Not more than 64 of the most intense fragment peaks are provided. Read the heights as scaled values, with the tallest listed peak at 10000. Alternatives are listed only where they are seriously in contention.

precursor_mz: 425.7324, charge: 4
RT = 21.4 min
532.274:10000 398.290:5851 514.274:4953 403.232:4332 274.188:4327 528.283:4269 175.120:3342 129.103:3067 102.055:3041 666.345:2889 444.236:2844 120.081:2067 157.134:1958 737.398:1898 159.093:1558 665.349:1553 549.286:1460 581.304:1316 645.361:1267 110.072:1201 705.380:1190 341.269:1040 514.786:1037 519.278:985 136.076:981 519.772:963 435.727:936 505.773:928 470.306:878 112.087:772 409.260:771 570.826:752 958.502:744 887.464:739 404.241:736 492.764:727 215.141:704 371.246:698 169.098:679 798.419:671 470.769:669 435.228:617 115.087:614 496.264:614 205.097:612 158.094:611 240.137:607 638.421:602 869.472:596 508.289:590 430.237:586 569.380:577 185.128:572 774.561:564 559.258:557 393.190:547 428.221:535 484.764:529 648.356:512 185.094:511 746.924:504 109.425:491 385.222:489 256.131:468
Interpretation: KEWDKLSPAIEEVR
Chance of being right: 99%
Formula: C76H122N20O24; Bonds covered: 8 of 13; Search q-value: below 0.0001; From protein: Stage IV sporulation protein A (DEACI_2607, A0A8S0Y3G1); Species: Acididesulfobacillus acetoxydans; Observed mass: 1698.900 Da
Fragment annotation:
y1: 175.120
y2: 274.188
y3: 403.232
y4: 532.274
y5: 645.361
b4: 559.258
b7: 887.464
b7^2: 444.236
b8^2: 492.764
b9^2: 528.283
y1-NH3: 158.094
y3-H2O: 385.222
b2-H2O: 240.137
b7-H2O^2: 435.228
b7-NH3^2: 435.727
b9-H2O^2: 519.278
b9-NH3^2: 519.772
int AI-CO: 157.134
int PA: 169.098
int SP: 185.094
int AI: 185.128
int SPA: 256.131
immonium E: 102.055
immonium R-NH3: 112.087
immonium W: 159.093

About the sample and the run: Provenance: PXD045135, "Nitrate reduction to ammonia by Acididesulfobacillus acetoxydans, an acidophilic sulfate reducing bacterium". Origin (species): Acididesulfobacillus acetoxydans. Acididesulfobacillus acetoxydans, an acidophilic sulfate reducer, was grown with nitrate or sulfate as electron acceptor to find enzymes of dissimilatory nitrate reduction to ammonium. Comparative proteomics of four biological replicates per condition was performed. Conditions of this sample: strain: DSM 29876; material: cells; medium: anoxic basal medium with glycerol and yeast extract; time: mid-exponential phase; treatment: nitrate as electron acceptor (20 mM nitrate). Proteins were digested with trypsin. Instrument and fragmentation method: Orbitrap Exploris 480, HCD.